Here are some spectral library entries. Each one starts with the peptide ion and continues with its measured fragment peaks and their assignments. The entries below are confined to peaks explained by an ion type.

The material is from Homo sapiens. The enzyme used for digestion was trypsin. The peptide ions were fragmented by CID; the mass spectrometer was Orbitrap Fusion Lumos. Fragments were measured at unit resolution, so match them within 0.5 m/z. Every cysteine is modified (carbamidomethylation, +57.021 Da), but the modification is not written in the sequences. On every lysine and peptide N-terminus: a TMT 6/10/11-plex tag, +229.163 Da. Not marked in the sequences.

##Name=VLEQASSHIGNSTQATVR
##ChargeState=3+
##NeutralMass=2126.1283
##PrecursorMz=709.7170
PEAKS
446.40 4% = y4
523.89 5% = y10^2
541.59 100% = b8^2
571.48 9% = b3
574.55 5% = y5
592.36 6% = y11^2
598.14 67% = b9^2
636.16 9% = y12^2
679.68 9% = y13^2
762.53 12% = y7
763.50 6% = y7+i
770.59 14% = b5
771.54 8% = b5+i
857.57 13% = b6
876.59 16% = y8
916.52 11% = y9-17 or a7
926.60 14% = b7-18
933.59 89% = y9
944.57 34% = b7
945.62 20% = b7+i
1046.65 27% = y10
END
Estimated confidence: 0.99

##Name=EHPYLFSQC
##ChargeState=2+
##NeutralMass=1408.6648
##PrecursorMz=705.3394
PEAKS
289.14 8% = y2-18
290.14 9% = y2-17
359.23 10% = b1
394.17 23% = y3
496.34 56% = b2
508.86 32% = b6^2
541.25 22% = y4
593.38 8% = b3
616.45 61% = b8^2
654.37 17% = y5
696.59 39% = precursor-18^2
756.47 40% = b4
869.60 67% = b5
870.51 14% = b5+i
897.44 9% = y7-17
914.55 44% = y7
1016.64 100% = b6
1085.62 15% = b7-18
1103.70 26% = b7
1231.70 13% = b8
END
Estimated confidence: 0.99